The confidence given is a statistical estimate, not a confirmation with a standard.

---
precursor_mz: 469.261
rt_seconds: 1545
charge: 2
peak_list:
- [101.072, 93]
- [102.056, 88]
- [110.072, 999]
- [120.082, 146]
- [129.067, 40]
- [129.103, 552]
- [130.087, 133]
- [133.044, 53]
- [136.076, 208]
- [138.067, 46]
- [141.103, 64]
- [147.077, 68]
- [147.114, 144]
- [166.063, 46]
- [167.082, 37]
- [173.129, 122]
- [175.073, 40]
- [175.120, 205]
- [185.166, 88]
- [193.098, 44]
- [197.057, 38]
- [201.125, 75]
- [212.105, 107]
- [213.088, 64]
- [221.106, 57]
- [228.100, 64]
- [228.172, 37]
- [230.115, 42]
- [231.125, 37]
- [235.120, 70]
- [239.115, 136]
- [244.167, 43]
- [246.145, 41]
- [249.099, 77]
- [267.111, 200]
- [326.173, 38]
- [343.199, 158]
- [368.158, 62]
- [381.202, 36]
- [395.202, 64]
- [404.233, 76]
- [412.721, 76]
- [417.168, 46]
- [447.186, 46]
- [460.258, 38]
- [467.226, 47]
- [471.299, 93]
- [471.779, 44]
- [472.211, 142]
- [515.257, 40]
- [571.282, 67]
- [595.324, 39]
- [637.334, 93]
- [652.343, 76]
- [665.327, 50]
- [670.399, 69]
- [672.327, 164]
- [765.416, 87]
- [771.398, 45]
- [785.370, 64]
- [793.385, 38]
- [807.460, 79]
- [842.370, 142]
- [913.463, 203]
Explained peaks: 102.06 immonium E, 110.07 immonium H, 239.12 a2, 246.15 y2, 249.10 b2-H2O, 267.11 b2, 326.17 y3-NH3, 343.20 y3, 368.16 b3, 395.20 b7-NH3^2+, 460.26 parent-H2O^2+, 467.23 b4, 471.30 y4, 595.32 b5
Proposed peptide: HETVKPNI
Est. probability: 0.99
Molecular formula: C41H68N12O13; Share of listed intensity explained: 32%; Bonds covered: 5 of 7; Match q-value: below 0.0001

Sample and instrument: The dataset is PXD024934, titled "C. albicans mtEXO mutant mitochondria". Sample source (organism): Candida albicans. Experimental condition: material: isolated mitochondria; extract: FASP trypsin digest. Digest: trypsin. Instrument: LTQ Orbitrap Elite (fragmentation by HCD).